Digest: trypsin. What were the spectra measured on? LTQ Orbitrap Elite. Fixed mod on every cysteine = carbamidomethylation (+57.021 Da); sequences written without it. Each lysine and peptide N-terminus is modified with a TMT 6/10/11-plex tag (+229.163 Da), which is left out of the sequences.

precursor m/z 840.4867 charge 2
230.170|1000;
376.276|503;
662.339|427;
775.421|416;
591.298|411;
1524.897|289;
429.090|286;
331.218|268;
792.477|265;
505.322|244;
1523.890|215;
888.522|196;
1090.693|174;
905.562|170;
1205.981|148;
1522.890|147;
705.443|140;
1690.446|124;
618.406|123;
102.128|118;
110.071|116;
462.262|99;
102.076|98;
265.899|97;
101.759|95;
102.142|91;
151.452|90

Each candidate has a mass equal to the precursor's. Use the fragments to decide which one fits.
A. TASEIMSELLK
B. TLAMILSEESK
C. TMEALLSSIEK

Choose C, TMEALLSSIEK.

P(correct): 0.99
Explained peaks:
m/z 230.170: cleaved tag
m/z 331.218: b_1
m/z 376.276: y_1
m/z 462.262: b_2
m/z 505.322: y_2
m/z 591.298: b_3
m/z 618.406: y_3
m/z 662.339: b_4
m/z 705.443: y_4
m/z 775.421: b_5
m/z 792.477: y_5
m/z 888.522: b_6
m/z 905.562: y_6